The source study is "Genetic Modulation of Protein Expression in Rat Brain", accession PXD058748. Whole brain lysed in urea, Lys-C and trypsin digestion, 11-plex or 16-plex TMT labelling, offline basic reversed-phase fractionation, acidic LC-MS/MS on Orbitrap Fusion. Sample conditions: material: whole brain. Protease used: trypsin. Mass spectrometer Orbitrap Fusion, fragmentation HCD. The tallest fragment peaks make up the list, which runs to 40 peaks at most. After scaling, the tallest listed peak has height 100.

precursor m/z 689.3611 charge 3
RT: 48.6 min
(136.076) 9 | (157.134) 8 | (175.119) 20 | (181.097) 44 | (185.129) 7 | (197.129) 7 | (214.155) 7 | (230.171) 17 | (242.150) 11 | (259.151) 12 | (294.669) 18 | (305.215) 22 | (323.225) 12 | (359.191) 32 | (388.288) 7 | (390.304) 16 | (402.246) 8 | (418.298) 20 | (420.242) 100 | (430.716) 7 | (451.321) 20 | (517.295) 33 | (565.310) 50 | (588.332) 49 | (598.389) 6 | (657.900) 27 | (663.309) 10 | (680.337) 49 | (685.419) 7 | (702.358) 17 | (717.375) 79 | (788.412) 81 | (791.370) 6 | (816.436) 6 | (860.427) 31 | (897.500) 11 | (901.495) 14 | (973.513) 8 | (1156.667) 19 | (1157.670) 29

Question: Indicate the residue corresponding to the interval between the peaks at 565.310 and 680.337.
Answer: The spacing comes out at 115.027. That corresponds to aspartate (D), residue mass 115.027.

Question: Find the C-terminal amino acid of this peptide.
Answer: Arginine, i.e. R.

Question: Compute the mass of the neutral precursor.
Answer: That works out to 2065.061 Da: (m/z − 1.00728) × 3.

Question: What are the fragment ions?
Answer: y1 +R (175.119), y3 +VQ (402.246), y4 +Y (565.310), y5 +D (680.337), b1 +[TMTpro]-D (420.242), b2 +P (517.295), b3 +A (588.332), b4 +E (717.375), b5 +A (788.412), b6 +L (901.495), y5-NH3 (663.309), y7-CH4SO (860.427), y8-CH4SO (973.513), int. AL-CO (157.134), int. AL (185.129), int. LQ-CO (214.155), int. LQ (242.150), imm Y (136.076), cleaved tag (305.215)

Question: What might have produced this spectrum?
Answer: [TMTpro]-DPAEALQLPM[Oxidation]DYVQR
Confidence: 90%

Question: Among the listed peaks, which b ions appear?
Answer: b1, b2, b3, b4, b5 and b6.

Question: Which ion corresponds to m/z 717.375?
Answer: The peak at m/z 717.375 belongs to b4, i.e. the first 4 residues (DPAE), charge 1+.

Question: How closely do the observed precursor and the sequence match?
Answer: Theoretical m/z 689.3564; mass error +6.8 ppm.

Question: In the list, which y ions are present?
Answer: y1, y3, y4 and y5.